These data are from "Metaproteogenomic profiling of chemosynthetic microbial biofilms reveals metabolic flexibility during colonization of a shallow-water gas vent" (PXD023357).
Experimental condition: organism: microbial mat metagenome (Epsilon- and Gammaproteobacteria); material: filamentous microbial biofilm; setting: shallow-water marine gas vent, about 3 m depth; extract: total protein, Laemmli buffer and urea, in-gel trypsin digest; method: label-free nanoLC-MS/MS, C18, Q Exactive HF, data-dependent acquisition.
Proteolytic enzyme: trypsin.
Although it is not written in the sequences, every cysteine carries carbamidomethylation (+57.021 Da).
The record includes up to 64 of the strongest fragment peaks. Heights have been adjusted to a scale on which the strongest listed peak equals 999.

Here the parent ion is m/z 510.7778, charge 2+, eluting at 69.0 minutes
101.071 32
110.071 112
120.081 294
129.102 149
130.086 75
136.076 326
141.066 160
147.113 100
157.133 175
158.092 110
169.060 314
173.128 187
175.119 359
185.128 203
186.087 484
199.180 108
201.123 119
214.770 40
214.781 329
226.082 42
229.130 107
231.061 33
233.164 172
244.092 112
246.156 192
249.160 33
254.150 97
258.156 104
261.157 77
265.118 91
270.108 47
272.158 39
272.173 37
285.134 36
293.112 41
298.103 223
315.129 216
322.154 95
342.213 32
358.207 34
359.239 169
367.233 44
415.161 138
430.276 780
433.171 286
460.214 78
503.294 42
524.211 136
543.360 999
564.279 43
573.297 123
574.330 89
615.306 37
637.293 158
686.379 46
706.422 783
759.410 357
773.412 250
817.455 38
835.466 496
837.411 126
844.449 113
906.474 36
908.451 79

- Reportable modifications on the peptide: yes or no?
  None to report.

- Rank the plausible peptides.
  ANEYIAIAR
Assignment confidence: confident, 99%

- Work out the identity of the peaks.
  175.12	y1
246.16	y2
359.24	y3
430.28	y4
543.36	y5
706.42	y6
835.47	y7
186.09	b2
315.13	b3
229.13	y2-17
342.21	y3-17
817.46	y7-18
169.06	b2-17
298.10	b3-17
158.09	a2
157.13	internal IA-28
185.13	internal IA
226.08	internal NE-18
244.09	internal NE
265.12	internal EY-28
293.11	internal EY
136.08	Y immonium

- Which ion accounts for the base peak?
  m/z 543.360 is y5: the last 5 residues (IAIAR), charge 1+.

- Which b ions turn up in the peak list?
  b2 and b3.

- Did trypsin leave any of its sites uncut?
  No missed cleavages.

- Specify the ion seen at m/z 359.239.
  Ion y3 is the peak at m/z 359.239: the last 3 residues (IAR), charge 1+.